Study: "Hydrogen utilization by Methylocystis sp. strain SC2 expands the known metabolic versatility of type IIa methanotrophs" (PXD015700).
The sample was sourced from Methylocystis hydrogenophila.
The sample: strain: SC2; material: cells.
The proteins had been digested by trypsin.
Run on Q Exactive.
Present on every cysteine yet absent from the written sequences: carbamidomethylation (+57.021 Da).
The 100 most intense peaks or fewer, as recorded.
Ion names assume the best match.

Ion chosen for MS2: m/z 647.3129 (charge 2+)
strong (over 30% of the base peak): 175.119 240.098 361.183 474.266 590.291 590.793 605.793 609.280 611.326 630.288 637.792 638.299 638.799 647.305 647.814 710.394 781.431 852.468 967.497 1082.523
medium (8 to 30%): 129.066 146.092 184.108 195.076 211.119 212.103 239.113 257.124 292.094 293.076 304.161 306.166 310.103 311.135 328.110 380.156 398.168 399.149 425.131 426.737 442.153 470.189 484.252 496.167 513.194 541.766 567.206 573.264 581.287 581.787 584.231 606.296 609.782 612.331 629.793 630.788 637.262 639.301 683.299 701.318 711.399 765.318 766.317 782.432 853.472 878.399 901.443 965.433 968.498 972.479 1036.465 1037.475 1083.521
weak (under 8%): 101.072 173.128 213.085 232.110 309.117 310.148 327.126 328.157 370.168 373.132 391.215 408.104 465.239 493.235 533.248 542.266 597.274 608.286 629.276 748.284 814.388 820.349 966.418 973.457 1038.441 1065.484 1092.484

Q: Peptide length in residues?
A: 12 residues.

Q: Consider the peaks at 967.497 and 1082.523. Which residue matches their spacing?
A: The observed gap, 115.026, agrees with the residue mass of aspartate (D), 115.027.

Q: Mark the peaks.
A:
175.12 → y(1)
304.16 → y(2)
361.18 → y(3)
474.27 → y(4)
611.33 → y(5)
710.39 → y(6)
781.43 → y(7)
391.22 → y(7)^2
852.47 → y(8)
426.74 → y(8)^2
967.50 → y(9)
484.25 → y(9)^2
1082.52 → y(10)
541.77 → y(10)^2
590.29 → y(11)^2
212.10 → b(2)
327.13 → b(3)
442.15 → b(4)
513.19 → b(5)
584.23 → b(6)
683.30 → b(7)
533.25 → y(10)-NH3^2
581.29 → y(11)-H2O^2
195.08 → b(2)-NH3
309.12 → b(3)-H2O
310.10 → b(3)-NH3
425.13 → b(4)-NH3
496.17 → b(5)-NH3
567.21 → b(6)-NH3
184.11 → a(2)
638.80 → precursor-NH3^2
213.09 → internal-PD
399.15 → internal-PDDA
470.19 → internal-PDDAA
542.27 → y(10)^2 13C
581.79 → y(11)-H2O^2 13C
590.79 → y(11)^2 13C
612.33 → y(5) 13C
639.30 → precursor-NH3^2 13C
711.40 → y(6) 13C
782.43 → y(7) 13C
853.47 → y(8) 13C
968.50 → y(9) 13C
1083.52 → y(10) 13C

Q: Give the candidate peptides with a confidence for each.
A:
1. NPDDAAVHLGER [99%]

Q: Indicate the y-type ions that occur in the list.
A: y1, y2, y3, y4, y5, y6, y7, y8, y9, y10 and y11.